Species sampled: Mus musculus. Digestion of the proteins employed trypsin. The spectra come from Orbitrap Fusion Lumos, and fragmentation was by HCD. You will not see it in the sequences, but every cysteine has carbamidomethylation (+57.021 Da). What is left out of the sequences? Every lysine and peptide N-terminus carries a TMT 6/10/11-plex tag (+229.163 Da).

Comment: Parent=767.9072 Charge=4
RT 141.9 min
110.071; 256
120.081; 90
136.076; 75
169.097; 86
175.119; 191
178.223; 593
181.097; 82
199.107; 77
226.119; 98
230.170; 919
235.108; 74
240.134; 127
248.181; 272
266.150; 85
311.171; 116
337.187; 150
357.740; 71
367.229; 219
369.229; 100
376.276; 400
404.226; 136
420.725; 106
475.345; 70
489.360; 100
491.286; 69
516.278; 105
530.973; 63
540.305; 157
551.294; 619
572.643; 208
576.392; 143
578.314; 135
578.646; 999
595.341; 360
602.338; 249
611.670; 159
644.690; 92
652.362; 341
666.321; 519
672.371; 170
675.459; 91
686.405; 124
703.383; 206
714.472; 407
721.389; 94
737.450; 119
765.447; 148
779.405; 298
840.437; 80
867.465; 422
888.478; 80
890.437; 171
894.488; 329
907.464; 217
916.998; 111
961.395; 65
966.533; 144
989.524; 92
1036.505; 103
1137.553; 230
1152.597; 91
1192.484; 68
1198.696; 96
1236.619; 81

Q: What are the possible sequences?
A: HLDGIEHTKEDVVTEQIDFSAAR
Certainty: near certain, 99%

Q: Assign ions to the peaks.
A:
110.071,immonium H
120.081,immonium F
175.119,y1
230.170,tag ion
235.108,internal FS
367.229,b1
404.226,y4
516.278,b7^2+
540.305,b10^3+
551.294,y5
578.646,b11^3+
595.341,b3
602.338,internal KED
611.670,b12^3+
644.690,b13^3+
652.362,b4
666.321,y6
703.383,internal TKED
721.389,b15^3+
737.450,a5
765.447,b5
779.405,y7
867.465,b11^2+
890.437,y8-17
894.488,b6
907.464,y8
916.998,b12^2+
966.533,b13^2+
1036.505,y9
1137.553,y10
1152.597,y18^2+
1236.619,y11

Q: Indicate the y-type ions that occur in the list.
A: y1, y4, y5, y6, y7, y8, y9, y10, y11 and y18.